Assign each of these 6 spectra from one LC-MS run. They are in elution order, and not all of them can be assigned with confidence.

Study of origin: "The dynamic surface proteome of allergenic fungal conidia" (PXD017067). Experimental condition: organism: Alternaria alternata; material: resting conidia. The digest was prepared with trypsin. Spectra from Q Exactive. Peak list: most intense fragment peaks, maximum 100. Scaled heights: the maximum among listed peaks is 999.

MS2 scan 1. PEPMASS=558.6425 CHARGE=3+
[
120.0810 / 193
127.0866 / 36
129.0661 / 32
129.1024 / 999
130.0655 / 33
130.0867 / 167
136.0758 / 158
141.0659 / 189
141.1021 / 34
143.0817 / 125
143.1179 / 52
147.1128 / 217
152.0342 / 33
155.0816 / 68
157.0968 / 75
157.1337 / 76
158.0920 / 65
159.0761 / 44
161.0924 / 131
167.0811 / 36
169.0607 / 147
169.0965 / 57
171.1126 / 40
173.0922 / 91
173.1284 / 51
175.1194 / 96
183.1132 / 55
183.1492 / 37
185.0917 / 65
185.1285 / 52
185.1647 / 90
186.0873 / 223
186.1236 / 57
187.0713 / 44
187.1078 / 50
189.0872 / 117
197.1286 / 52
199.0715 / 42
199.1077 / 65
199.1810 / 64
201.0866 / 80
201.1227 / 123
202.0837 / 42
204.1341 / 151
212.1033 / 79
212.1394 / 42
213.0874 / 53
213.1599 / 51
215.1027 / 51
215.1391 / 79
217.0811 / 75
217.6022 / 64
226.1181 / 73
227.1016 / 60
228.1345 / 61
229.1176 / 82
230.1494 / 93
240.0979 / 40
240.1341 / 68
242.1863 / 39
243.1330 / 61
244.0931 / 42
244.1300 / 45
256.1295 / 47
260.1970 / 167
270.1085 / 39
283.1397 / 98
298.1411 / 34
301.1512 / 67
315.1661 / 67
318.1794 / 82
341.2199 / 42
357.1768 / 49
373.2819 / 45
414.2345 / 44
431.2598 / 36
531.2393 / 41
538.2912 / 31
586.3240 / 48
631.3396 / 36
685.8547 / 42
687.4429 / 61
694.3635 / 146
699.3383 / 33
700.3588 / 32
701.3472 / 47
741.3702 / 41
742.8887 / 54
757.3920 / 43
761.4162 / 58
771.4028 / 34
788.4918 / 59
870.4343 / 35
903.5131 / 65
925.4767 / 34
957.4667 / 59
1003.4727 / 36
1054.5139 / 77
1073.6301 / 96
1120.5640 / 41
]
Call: ANADTKGLDTSNLIIK, secure, 99%
Explained intensity: 32%
Peak labels:
129.1024 → y1-H2O
130.0867 → y1-NH3
147.1128 → y1
158.0920 → a2
169.0607 → b2-NH3
186.0873 → b2
240.0979 → b3-NH3
242.1863 → y2-H2O
260.1970 → y2
301.1512 → b6++
373.2819 → y3
687.4429 → y6
771.4028 → b8
788.4918 → y7
903.5131 → y8
1073.6301 → y10

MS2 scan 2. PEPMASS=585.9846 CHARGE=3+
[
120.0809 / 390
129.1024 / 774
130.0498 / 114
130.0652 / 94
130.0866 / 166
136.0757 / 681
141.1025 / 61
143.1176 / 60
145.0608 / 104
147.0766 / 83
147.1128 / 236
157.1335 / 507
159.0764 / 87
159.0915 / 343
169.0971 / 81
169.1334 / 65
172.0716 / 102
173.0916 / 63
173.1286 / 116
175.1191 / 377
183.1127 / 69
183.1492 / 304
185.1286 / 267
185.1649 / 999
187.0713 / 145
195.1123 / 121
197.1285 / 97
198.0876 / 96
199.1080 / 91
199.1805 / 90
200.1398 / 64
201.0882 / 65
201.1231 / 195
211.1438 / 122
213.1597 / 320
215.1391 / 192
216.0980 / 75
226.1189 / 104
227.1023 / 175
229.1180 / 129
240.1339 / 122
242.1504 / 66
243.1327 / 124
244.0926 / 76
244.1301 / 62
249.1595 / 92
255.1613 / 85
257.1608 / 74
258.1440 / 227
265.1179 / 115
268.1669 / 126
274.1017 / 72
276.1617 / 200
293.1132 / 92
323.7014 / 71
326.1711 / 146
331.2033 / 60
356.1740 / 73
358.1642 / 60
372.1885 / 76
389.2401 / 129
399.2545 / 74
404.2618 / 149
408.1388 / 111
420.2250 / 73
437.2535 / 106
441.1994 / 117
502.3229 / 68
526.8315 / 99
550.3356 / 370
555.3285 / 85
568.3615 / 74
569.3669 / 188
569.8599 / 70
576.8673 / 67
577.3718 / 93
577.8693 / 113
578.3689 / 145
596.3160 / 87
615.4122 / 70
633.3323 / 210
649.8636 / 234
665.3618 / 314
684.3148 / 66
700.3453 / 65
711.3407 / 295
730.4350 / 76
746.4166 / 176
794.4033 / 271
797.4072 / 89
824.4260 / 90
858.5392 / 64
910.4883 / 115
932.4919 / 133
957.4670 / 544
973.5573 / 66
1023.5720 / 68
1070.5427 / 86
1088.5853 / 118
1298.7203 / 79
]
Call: LASGEPLDDKDLLLEK, probable, 90%
Explained intensity: 19%
Peak labels:
129.1024 → y1-H2O
130.0866 → y1-NH3
147.1128 → y1
157.1335 → a2
185.1286 → b2
258.1440 → y2-H2O
389.2401 → y3
502.3229 → y4
615.4122 → y5
649.8636 → y11++
730.4350 → y6
973.5573 → y8
1088.5853 → y9
1298.7203 → y11

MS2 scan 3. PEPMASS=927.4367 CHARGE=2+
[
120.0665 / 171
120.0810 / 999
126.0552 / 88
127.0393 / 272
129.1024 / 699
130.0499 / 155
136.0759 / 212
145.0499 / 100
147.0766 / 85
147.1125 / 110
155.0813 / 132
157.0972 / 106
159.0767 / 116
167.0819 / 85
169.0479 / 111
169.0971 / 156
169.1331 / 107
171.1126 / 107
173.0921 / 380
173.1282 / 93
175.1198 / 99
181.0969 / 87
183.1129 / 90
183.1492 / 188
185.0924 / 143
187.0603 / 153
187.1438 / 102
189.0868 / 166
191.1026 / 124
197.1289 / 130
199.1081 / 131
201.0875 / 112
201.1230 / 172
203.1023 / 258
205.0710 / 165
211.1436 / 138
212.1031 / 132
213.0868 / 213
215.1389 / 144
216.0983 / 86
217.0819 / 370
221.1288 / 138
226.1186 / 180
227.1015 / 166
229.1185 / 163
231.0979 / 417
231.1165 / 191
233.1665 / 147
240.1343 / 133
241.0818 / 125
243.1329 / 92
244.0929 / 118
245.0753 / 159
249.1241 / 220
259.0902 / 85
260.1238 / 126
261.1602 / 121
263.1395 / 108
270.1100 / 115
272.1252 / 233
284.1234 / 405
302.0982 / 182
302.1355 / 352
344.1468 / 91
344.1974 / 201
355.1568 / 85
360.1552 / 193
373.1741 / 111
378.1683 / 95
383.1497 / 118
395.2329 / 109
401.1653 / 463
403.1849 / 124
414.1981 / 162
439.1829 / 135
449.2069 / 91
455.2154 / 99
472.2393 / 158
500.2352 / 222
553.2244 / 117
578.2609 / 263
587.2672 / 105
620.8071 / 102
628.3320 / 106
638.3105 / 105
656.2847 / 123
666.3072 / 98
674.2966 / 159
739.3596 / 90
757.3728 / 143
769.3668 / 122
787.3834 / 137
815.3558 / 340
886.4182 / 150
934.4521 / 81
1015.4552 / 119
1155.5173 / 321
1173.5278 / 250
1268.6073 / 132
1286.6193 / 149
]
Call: VGDEVKEEEGTLFTEAT, secure, 99%
Explained intensity: 39% | From protein: Ceramide-binding protein SVF1 (AA0117_g6514, A0A177DLC0) | Residues: 357-373
Peak labels:
120.0665 → y1
120.0810 → imm. F
129.1024 → a2
157.0972 → b2
173.0921 → y2-H2O
191.1026 → y2
272.1252 → b3
302.0982 → int GDE
302.1355 → y3-H2O
344.1468 → int DEV
360.1552 → int FTE-H2O
373.1741 → a4
378.1683 → int FTE
383.1497 → b4-H2O
401.1653 → b4
403.1849 → y4-H2O
472.2393 → a5
500.2352 → b5
578.2609 → b11-H2O++
587.2672 → b11++
628.3320 → b6
739.3596 → b7-H2O
757.3728 → b7
886.4182 → b8
1015.4552 → b9
1155.5173 → b11-H2O
1173.5278 → b11
1268.6073 → b12-H2O
1286.6193 → b12

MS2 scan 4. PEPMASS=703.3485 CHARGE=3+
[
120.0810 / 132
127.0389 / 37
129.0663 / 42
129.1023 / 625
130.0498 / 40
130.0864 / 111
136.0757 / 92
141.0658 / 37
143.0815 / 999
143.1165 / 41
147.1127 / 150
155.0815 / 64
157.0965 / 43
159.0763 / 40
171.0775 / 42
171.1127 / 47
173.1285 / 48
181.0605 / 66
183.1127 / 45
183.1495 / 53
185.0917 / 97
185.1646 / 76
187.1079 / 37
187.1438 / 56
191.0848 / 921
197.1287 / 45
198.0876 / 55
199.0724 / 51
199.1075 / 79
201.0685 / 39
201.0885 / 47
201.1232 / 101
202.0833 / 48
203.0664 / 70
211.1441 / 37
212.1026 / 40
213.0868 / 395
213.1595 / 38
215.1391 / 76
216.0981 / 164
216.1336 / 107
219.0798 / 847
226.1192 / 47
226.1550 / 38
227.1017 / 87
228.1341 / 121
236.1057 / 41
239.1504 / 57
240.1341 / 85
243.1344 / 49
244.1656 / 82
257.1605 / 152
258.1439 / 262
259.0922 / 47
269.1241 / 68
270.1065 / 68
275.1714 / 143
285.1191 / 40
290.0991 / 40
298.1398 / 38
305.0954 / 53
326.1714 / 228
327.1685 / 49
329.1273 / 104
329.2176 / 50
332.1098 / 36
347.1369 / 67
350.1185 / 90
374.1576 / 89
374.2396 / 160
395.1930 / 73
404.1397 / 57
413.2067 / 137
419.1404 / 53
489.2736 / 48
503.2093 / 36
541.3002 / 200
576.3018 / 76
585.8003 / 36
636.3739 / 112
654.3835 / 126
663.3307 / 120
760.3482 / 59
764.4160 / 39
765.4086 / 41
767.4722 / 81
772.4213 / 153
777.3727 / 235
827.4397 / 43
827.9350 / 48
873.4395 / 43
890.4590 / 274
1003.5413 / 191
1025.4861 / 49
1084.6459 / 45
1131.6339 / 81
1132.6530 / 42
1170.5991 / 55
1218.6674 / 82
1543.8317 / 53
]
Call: SMMSQPDLSKIINSSDVQK, secure, 99%
Explained intensity: 52% | From protein: 60S ribosomal protein (AA0117_g3753, A0A177DWF9) | Residues: 286-304
Peak labels:
129.1023 → y1-H2O
130.0864 → y1-NH3
147.1127 → y1
191.0848 → a2
201.0685 → b2-H2O
219.0798 → b2
257.1605 → y2-H2O
258.1439 → y2-NH3
275.1714 → y2
290.0991 → int SSD
326.1714 → int PDL
329.1273 → int MSQ-H2O
329.2176 → int LSK
332.1098 → b3-H2O
347.1369 → int MSQ
350.1185 → b3
374.2396 → y3
404.1397 → int NSSD
419.1404 → b4-H2O
541.3002 → int PDLSK
576.3018 → y5
654.3835 → int PDLSKI
663.3307 → y6
760.3482 → y7-NH3
772.4213 → y14++
777.3727 → y7
827.4397 → y15-H2O++
827.9350 → y15-NH3++
890.4590 → y8
1003.5413 → y9
1131.6339 → y10
1218.6674 → y11
1543.8317 → y14

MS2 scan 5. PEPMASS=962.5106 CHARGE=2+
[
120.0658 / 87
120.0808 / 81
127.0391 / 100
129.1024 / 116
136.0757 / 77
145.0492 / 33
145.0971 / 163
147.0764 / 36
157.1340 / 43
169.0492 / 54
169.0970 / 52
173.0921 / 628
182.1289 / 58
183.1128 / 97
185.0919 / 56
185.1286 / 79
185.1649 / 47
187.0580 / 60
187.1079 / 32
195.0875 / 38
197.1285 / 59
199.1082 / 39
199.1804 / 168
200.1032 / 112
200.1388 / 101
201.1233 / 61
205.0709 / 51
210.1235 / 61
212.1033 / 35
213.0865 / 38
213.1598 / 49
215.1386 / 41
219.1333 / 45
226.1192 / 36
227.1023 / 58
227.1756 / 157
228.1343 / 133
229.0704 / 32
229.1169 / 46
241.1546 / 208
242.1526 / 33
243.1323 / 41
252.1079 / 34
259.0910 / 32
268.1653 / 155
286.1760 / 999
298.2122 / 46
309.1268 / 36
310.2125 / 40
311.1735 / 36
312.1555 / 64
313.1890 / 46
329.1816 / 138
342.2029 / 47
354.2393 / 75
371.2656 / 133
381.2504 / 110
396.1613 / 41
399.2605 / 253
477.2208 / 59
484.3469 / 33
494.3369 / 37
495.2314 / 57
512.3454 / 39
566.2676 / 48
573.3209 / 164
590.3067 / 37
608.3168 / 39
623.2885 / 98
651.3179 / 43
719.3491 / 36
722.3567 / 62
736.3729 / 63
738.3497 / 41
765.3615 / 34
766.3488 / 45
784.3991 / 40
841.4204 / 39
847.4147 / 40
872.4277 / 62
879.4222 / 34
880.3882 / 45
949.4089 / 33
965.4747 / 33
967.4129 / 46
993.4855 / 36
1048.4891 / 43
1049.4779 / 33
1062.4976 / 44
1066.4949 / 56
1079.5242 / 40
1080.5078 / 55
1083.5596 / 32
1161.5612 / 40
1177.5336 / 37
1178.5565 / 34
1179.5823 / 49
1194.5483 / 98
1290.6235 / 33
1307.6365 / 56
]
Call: TALLLDNTQLGHNSVQVT, probable, 90%
Explained intensity: 40% | From protein: RNA-binding protein Vip1 (AA0117_g870, A0A177DWJ5) | Residues: 56-73
Peak labels:
120.0658 → y1
145.0971 → a2
173.0921 → b2
201.1233 → y2-H2O
219.1333 → y2
268.1653 → b3-H2O
286.1760 → b3
298.2122 → int ALL
329.1816 → y3-H2O
342.2029 → int LLD
371.2656 → a4
381.2504 → b4-H2O
396.1613 → int GHNS
399.2605 → b4
484.3469 → a5
494.3369 → b5-H2O
512.3454 → b5
784.3991 → y7
841.4204 → y8

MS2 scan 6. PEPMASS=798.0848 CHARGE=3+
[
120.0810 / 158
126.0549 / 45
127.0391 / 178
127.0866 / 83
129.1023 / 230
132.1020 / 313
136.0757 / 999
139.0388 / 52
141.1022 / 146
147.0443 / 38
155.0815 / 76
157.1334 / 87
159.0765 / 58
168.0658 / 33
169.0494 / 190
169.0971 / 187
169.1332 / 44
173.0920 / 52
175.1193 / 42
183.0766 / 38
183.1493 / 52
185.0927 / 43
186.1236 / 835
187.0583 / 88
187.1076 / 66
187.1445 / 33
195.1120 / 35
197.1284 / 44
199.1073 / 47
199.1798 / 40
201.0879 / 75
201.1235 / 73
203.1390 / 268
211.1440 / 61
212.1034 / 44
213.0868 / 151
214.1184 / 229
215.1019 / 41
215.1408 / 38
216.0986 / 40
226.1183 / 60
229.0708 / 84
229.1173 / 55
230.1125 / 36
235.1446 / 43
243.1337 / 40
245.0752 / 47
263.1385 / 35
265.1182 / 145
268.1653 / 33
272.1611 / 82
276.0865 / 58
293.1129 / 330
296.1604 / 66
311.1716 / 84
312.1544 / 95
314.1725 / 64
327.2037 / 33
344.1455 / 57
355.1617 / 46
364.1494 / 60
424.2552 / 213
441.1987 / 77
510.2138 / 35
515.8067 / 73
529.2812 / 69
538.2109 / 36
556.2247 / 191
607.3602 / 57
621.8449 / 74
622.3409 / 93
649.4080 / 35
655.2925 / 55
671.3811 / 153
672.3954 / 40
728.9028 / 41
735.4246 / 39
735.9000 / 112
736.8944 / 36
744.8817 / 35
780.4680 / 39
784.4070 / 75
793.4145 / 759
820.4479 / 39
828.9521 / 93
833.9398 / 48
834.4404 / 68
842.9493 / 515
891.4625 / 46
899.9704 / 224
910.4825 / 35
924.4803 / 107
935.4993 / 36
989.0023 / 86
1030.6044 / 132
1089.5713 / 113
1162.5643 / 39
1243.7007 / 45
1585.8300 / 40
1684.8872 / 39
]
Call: TGLLDDGIKNFQPGAEIFGKDR at M+1, uncertain, 45%
Peak labels:
120.0810 → imm. F
159.0765 → b2
175.1193 → y1
272.1611 → b3
735.4246 → y6
935.4993 → y8
1089.5713 → y10